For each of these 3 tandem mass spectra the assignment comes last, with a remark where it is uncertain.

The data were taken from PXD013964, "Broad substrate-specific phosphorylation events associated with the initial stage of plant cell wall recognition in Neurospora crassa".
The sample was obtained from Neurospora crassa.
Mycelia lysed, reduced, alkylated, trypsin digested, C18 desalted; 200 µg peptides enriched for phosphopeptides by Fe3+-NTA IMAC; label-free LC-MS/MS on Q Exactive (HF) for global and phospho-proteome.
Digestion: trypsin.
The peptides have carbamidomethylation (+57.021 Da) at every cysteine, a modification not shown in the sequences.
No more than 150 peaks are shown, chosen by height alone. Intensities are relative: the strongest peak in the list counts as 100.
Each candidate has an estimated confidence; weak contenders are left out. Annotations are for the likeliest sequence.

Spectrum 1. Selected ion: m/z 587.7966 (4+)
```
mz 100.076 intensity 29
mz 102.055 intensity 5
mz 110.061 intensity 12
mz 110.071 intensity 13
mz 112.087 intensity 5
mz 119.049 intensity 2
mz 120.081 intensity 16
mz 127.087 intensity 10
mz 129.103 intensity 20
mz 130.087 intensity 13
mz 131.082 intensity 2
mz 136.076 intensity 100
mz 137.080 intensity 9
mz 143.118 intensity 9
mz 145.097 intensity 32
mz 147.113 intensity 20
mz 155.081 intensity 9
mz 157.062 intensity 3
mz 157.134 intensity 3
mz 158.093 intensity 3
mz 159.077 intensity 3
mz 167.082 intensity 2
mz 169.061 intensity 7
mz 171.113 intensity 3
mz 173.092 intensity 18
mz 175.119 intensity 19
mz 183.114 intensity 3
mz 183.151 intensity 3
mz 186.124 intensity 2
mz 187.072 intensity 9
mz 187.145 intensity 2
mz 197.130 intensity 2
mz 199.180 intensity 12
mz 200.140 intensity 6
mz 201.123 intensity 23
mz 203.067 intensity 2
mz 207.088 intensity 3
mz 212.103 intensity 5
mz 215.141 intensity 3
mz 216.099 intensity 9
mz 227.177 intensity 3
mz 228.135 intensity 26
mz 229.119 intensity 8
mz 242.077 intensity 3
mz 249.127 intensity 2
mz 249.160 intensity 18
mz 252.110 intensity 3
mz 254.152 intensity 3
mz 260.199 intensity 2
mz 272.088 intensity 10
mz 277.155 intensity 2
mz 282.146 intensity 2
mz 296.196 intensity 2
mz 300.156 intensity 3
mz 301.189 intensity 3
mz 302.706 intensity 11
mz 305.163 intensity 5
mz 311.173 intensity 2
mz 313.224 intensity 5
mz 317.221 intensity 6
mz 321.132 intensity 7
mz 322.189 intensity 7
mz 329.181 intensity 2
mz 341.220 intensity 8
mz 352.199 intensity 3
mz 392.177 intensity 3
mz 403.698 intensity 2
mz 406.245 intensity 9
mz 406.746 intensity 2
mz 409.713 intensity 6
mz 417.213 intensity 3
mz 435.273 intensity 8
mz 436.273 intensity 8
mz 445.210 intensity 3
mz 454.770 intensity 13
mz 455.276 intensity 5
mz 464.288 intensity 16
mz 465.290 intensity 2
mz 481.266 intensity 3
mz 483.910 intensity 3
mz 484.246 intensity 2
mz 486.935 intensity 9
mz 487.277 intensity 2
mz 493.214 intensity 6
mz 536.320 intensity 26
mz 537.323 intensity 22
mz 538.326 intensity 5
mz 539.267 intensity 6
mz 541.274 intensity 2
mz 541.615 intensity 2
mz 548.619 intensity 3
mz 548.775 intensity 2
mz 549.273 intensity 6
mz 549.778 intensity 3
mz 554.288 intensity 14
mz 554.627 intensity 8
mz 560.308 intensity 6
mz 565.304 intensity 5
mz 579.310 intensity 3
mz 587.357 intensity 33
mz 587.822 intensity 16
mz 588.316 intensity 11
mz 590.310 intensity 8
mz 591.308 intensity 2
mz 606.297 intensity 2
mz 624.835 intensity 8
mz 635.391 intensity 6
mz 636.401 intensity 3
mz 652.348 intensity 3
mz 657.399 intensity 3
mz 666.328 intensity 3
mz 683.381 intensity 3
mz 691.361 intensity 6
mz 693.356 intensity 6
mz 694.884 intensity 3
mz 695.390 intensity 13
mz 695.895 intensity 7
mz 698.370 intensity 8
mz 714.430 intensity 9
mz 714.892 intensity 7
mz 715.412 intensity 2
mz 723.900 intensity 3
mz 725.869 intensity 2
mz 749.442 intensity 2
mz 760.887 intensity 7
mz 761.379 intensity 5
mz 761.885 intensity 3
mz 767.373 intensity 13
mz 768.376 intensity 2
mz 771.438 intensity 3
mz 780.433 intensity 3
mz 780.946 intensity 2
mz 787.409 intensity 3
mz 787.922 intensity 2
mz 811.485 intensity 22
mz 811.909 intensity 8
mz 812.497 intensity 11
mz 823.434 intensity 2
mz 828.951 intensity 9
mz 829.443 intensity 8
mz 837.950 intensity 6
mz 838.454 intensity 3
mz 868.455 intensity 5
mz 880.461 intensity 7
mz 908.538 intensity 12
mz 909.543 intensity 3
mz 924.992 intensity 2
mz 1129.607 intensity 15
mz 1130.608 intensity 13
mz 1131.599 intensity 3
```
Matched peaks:
  102.055 a1+
  112.087 imm. R-NH3
  129.103 y1-H2O+
  130.087 y1-NH3+
  136.076 imm. Y
  137.080 imm. Y iso1
  147.113 y1+
  159.077 a2+
  169.061 b2-H2O+
  187.072 b2+
  212.103 PGG internal
  228.135 GGI internal
  282.146 b3-H2O+
  300.156 b3+
  406.245 y8++
  406.746 y8++ iso1
  445.210 b4-H2O+
  454.770 y9++
  455.276 y9++ iso1
  657.399 y6+
  714.430 y7+
  723.900 y14-H3PO4++
  780.433 y15-H3PO4++
  811.485 y8+
  837.950 y16-H3PO4++
  838.454 y16-H3PO4++ iso1
  908.538 y9+
  909.543 y9+ iso1
Likeliest peptide: EGLYLDIDRPST[Phospho]PPGGIRPSK (prob. 60%) / EGLYLDIDRPS[Phospho]TPPGGIRPSK (prob. 40%)
Taxon: Neurospora crassa

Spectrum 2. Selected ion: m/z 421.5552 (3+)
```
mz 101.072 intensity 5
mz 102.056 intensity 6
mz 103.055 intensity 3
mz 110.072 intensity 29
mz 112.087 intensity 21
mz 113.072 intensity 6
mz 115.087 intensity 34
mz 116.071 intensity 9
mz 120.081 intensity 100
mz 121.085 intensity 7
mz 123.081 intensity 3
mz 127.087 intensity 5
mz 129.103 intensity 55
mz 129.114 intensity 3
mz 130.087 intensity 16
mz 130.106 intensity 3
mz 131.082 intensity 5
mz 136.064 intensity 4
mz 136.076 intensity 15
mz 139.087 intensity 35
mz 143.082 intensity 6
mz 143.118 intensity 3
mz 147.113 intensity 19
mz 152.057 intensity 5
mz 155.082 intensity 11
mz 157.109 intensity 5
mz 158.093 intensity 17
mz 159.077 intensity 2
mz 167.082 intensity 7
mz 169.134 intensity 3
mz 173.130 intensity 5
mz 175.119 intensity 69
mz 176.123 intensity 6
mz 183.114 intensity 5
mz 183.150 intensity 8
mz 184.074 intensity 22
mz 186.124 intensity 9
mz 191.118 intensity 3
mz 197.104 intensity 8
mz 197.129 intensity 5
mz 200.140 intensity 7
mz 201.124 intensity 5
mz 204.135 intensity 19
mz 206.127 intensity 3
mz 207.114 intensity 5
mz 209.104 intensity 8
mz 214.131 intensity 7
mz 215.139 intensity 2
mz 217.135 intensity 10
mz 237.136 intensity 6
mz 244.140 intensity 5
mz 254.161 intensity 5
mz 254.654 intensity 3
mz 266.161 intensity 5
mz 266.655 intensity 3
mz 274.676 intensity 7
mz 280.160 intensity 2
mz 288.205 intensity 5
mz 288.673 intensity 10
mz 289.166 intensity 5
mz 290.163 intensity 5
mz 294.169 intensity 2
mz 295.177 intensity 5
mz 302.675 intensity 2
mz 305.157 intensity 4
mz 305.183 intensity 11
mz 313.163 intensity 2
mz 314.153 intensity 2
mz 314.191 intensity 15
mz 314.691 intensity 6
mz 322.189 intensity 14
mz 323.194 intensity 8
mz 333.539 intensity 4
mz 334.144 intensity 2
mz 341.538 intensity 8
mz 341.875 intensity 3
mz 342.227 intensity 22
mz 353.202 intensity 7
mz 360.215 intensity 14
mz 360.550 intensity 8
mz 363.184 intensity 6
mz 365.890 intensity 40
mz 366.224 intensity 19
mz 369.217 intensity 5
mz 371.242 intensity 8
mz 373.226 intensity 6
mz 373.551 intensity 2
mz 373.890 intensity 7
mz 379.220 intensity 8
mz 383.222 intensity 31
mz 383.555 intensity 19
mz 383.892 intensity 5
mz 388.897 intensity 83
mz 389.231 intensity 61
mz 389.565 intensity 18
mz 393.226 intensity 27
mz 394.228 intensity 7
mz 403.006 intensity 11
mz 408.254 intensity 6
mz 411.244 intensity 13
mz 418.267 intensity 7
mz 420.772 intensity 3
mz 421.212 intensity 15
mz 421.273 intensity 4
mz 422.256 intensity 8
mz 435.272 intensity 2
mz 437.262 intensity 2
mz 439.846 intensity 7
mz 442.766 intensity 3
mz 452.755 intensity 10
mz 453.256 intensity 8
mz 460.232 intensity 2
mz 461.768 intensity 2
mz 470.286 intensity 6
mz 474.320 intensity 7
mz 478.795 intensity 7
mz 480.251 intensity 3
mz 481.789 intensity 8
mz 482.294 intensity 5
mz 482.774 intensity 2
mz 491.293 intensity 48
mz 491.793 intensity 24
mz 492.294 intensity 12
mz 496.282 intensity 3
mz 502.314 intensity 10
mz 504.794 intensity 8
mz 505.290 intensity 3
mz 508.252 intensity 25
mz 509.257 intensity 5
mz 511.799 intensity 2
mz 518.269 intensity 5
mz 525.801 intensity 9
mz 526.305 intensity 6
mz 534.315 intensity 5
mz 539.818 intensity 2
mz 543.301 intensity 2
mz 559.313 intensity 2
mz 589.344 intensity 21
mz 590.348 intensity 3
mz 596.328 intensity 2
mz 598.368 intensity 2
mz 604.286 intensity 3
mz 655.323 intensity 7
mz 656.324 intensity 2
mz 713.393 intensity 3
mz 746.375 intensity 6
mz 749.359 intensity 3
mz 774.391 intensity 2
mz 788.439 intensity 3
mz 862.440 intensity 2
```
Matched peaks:
  112.087 imm. R-NH3
  120.081 imm. F
  121.085 imm. F iso1
  129.114 imm. R
  157.109 y1-H2O+
  158.093 y1-NH3+
  167.082 b2-H3PO4+
  175.119 y1+
  176.123 y1+ iso1
  288.673 b5-H3PO4++
  295.177 y5++
  305.157 y2-NH3+
  322.189 y2+
  333.539 y8+++
  365.890 y9+++
  366.224 y9+++ iso1
  373.226 y6++
  388.897 p-H3PO4+++
  389.231 p-H3PO4+++ iso1
  389.565 p-H3PO4+++ iso2
  435.272 y3+
  442.766 y7-NH3++
  491.293 y8-NH3++
  491.793 y8-NH3++ iso1
  492.294 y8-NH3++ iso2
  539.818 y9-NH3++
  589.344 y5+
  590.348 y5+ iso1
Likeliest peptide: S[Phospho]PPRRPGIFR (prob. 99%)
Modified residues: phosphorylation on S1 | Calculated monoisotopic mass: 1261.6445 Da | Precursor mass error: -0.6 ppm | Explained intensity: 39% | Taxon: Neurospora crassa

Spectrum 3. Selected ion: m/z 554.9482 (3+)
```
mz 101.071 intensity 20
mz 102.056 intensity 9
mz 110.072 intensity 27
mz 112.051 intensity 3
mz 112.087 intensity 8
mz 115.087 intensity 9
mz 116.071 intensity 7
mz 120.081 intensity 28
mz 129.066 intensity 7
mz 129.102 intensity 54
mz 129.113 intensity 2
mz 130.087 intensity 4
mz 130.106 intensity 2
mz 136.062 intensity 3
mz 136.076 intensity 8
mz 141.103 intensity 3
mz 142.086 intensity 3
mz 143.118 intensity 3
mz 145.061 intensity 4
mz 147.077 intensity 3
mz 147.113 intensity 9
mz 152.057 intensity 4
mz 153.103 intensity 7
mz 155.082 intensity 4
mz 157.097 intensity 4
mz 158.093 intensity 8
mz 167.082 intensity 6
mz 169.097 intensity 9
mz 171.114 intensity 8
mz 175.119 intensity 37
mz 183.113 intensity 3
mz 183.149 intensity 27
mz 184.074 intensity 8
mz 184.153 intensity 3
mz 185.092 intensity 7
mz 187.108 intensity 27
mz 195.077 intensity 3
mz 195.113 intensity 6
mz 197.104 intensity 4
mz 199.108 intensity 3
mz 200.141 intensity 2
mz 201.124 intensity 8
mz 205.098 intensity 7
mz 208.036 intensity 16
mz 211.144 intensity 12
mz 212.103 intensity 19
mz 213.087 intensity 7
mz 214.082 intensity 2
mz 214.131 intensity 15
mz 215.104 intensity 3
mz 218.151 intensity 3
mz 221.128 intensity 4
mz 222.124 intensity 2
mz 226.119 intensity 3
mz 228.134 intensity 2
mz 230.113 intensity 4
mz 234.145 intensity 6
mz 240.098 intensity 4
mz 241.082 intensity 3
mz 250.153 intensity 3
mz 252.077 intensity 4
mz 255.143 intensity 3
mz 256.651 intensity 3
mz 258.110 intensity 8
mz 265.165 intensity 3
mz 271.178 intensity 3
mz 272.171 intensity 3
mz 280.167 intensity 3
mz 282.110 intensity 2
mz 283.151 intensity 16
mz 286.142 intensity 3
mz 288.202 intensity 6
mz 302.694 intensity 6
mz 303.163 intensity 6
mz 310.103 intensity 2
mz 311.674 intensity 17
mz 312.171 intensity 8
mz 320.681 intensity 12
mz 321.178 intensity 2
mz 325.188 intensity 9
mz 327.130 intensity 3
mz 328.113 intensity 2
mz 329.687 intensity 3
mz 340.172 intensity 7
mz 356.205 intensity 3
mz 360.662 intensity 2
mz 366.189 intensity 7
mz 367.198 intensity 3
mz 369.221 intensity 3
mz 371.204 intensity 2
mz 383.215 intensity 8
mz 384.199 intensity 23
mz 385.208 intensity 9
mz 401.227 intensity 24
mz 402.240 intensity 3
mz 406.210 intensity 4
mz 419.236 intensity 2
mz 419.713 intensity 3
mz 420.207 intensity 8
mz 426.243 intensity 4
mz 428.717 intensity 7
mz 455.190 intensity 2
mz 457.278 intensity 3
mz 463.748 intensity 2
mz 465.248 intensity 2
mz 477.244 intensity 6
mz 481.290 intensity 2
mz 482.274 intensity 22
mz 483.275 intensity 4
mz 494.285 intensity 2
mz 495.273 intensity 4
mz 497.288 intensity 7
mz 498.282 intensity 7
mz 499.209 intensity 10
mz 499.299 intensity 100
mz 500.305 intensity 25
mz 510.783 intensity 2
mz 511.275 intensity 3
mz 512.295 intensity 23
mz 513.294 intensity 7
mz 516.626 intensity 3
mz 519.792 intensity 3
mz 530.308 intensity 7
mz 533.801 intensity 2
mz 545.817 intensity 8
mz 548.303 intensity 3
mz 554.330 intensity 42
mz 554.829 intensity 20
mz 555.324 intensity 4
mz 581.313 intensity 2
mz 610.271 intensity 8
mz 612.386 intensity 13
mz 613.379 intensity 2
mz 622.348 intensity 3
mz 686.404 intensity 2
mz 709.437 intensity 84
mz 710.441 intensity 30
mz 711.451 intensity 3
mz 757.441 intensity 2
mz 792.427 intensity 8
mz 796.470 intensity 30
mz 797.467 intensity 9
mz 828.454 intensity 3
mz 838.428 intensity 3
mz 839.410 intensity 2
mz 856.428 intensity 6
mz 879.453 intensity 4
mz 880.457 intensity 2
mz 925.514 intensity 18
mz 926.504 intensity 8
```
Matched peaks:
  101.071 imm. Q
  102.056 imm. E
  112.087 imm. R-NH3
  129.113 a1+
  157.097 SP-CO internal
  158.093 y1-NH3+
  167.082 SP-H2O internal
  175.119 y1+
  183.149 PL-CO internal
  184.153 PL-CO internal iso1
  185.092 SP internal
  197.104 b2-NH3+
  200.141 NI-CO internal
  211.144 PL internal
  212.103 PN internal
  214.131 b2+
  228.134 NI internal
  230.113 QE-CO internal
  240.098 QE-H2O internal
  250.153 y4++
  256.651 b5-H3PO4++
  258.110 QE internal
  271.178 y2-NH3+
  283.151 b3-H3PO4+
  288.202 y2+
  320.681 b6-H3PO4++
  325.188 LPN internal
  360.662 b6-H2O++
  384.199 b4-H3PO4+
  385.208 b7-H3PO4++
  402.240 y3+
  428.717 b8-H3PO4++
  477.244 b9-H3PO4++
  481.290 y4-H2O+
  482.274 y4-NH3+
  483.275 y4-NH3+ iso1
  499.299 y4+
  500.305 y4+ iso1
  512.295 b5-H3PO4+
  513.294 b5-H3PO4+ iso1
  610.271 b5+
  612.386 y5+
  709.437 y6+
  710.441 y6+ iso1
  711.451 y6+ iso2
  796.470 y7+
  797.467 y7+ iso1
  856.428 b8-H3PO4+
  925.514 y8+
Likeliest peptide: RGS[Phospho]TKQESPLPNIR (prob. 80%) / RGST[Phospho]KQESPLPNIR (prob. 15%)
Taxon: Neurospora crassa